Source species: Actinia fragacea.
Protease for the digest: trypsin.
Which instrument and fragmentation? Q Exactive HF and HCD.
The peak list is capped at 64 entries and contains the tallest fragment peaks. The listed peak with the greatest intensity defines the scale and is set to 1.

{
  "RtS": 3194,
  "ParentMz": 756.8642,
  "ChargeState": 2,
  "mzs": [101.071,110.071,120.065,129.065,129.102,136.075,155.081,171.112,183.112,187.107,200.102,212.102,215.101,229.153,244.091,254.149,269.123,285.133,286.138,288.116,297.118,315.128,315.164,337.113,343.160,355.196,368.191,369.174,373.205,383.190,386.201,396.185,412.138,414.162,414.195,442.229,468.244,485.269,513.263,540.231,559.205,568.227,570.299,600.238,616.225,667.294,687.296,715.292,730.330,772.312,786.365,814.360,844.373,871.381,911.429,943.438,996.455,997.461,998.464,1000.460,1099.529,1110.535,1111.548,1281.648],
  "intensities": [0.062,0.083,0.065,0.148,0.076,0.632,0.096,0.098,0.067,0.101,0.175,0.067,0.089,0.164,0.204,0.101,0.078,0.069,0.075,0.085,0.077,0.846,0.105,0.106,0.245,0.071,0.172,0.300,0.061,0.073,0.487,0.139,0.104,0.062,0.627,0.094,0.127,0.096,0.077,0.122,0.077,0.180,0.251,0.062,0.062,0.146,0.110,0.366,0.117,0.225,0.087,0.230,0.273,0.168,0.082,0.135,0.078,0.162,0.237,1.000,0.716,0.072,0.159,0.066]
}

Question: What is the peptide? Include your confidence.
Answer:
- AGADVVGVNC[Carbamidomethyl]HFGPI, 99%

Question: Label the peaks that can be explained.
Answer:
m/z 229.153: y2
m/z 570.299: y5
m/z 730.330: y6
m/z 844.373: y7
m/z 1000.460: y9
m/z 1099.529: y10
m/z 129.065: b2
m/z 200.102: b3
m/z 315.128: b4
m/z 414.195: b5
m/z 513.263: b6
m/z 297.118: b4-H2O
m/z 396.185: b5-H2O
m/z 101.071: a2
m/z 386.201: a5
m/z 485.269: a6
m/z 155.081: int GP
m/z 187.107: int DV-CO
m/z 215.101: int DV
m/z 244.091: int GAD
m/z 285.133: int HF
m/z 286.138: int ADV
m/z 343.160: int GADV
m/z 412.138: int NC[Carbamidomethyl]H
m/z 559.205: int NC[Carbamidomethyl]HF
m/z 110.071: imm(H)